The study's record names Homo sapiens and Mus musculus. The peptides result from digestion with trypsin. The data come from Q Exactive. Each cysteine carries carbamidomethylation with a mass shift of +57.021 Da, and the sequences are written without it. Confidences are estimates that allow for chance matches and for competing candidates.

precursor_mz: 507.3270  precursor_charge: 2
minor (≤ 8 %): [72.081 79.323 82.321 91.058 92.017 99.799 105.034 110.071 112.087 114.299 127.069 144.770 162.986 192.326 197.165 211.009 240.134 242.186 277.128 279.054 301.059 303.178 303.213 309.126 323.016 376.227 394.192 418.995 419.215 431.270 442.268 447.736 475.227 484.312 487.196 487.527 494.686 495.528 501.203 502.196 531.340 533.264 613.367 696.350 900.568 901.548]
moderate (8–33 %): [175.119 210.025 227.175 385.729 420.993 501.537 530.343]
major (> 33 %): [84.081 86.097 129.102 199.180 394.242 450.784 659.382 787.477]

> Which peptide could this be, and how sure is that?
1. IIKEVQKR 0.99

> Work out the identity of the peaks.
- 175.119: y1
- 303.213: y2
- 431.270: y3
- 530.343: y4
- 659.382: y5
- 787.477: y6
- 394.242: y6++
- 900.568: y7
- 450.784: y7++
- 227.175: b2
- 484.312: b4
- 385.729: y6-NH3++
- 442.268: y7-NH3++
- 199.180: a2
- 242.186: int. IK
- 72.081: imm(V)
- 84.081: imm(K-NH3)
- 86.097: imm(L/I)
- 112.087: imm(R-NH3)